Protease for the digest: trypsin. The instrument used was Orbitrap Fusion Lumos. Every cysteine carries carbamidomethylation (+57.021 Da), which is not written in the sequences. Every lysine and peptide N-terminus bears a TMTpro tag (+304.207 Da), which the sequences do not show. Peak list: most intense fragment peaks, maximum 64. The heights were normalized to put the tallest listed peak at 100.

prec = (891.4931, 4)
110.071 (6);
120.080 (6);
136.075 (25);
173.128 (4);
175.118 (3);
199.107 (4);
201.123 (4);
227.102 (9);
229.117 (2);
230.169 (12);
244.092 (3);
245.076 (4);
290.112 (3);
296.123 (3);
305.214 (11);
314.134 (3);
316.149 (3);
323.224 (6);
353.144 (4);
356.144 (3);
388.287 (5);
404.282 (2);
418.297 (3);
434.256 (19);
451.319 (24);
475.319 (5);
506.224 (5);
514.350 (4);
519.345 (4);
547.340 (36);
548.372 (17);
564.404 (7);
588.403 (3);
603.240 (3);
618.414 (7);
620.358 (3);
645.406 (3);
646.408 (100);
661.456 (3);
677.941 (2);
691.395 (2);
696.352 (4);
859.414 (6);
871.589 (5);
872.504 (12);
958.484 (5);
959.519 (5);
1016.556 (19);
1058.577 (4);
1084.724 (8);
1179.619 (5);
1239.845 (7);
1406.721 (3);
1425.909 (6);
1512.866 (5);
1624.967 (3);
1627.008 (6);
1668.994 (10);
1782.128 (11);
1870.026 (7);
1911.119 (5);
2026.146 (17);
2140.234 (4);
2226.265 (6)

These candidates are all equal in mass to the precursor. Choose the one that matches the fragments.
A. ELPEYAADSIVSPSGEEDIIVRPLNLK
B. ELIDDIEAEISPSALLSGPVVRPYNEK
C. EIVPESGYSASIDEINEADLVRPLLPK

Which one? C, EIVPESGYSASIDEINEADLVRPLLPK. Compare the matched b and y ions: 4 for A, 3 for B and 18 for C.

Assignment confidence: 0.99
Explained peaks:
* 136.075 = imm. Y
* 173.128 = SI-CO internal
* 199.107 = PE-CO internal
* 201.123 = SI internal
* 227.102 = PE internal
* 229.117 = ID internal
* 244.092 = NE internal
* 245.076 = DE internal
* 296.123 = PES-H2O internal
* 305.214 = whole tag
* 314.134 = PES internal
* 316.149 = SID internal
* 434.256 = b1+
* 451.319 = y1+
* 514.350 = y6++
* 519.345 = a2+
* 547.340 = b2+
* 548.372 = y2+
* 618.414 = a3+
* 646.408 = b3+
* 661.456 = y3+
* 677.941 = y9++
* 871.589 = y5+
* 872.504 = b5+
* 1016.556 = b7+
* 1179.619 = b8+
* 1239.845 = y8+
* 1406.721 = b11-H2O+
* 1425.909 = y10+
* 1668.994 = y12+
* 1911.119 = y14+
* 2026.146 = y15+
* 2226.265 = y17+